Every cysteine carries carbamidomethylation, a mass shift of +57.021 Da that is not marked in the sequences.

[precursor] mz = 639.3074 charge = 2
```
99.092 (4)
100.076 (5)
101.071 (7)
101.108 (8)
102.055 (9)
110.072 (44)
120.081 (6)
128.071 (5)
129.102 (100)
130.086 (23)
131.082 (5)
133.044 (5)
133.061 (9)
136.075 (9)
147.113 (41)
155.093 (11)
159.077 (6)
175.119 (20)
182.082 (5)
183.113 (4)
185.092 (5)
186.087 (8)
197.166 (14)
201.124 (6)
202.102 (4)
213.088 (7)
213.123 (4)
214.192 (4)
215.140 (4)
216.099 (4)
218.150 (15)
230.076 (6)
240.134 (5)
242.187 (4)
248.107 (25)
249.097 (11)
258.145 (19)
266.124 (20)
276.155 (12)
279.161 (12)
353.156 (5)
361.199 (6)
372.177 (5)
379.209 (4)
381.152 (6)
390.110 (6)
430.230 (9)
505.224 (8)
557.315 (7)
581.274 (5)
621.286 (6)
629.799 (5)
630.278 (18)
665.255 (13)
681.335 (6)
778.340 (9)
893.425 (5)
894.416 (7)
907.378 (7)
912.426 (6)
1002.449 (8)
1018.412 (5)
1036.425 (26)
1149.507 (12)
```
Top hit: KIEEICNDEK 99%
Chemical formula: C52H88N14O21S
Bond coverage: 8 of 9
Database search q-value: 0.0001
From protein: Long-chain-fatty-acid--CoA ligase (acs-5, Q9XWD1)
Position in protein: 608-617
Order not shown by the fragments: N7-D8
Peak assignments:
```
99.092 (4) [n/a]
100.076 (5) [n/a]
101.071 (7) [n/a]
101.108 (8) [a1]
102.055 (9) [E immonium]
110.072 (44) [n/a]
120.081 (6) [n/a]
128.071 (5) [n/a]
129.102 (100) [y1-H2O]
130.086 (23) [y1-NH3]
131.082 (5) [n/a]
133.044 (5) [C(cam) immonium]
133.061 (9) [n/a]
136.075 (9) [n/a]
147.113 (41) [y1]
155.093 (11) [n/a]
159.077 (6) [n/a]
175.119 (20) [n/a]
182.082 (5) [n/a]
183.113 (4) [n/a]
185.092 (5) [n/a]
186.087 (8) [n/a]
197.166 (14) [n/a]
201.124 (6) [n/a]
202.102 (4) [n/a]
213.088 (7) [n/a]
213.123 (4) [n/a]
214.192 (4) [a2]
215.140 (4) [n/a]
216.099 (4) [n/a]
218.150 (15) [n/a]
230.076 (6) [n/a]
240.134 (5) [n/a]
242.187 (4) [b2]
248.107 (25) [n/a]
249.097 (11) [n/a]
258.145 (19) [y2-H2O]
266.124 (20) [n/a]
276.155 (12) [y2]
279.161 (12) [n/a]
353.156 (5) [n/a]
361.199 (6) [n/a]
372.177 (5) [internal IEE]
379.209 (4) [n/a]
381.152 (6) [n/a]
390.110 (6) [internal CND]
430.230 (9) [n/a]
505.224 (8) [y4]
557.315 (7) [n/a]
581.274 (5) [n/a]
621.286 (6) [n/a]
629.799 (5) [n/a]
630.278 (18) [n/a]
665.255 (13) [y5]
681.335 (6) [n/a]
778.340 (9) [y6]
893.425 (5) [n/a]
894.416 (7) [n/a]
907.378 (7) [y7]
912.426 (6) [n/a]
1002.449 (8) [b8]
1018.412 (5) [y8-H2O]
1036.425 (26) [y8]
1149.507 (12) [y9]
```

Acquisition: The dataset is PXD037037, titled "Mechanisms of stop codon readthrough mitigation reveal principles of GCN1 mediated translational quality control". The study's record names Caenorhabditis elegans and Homo sapiens. Peptides were produced with trypsin as the protease. Setup: Q Exactive HF, HCD.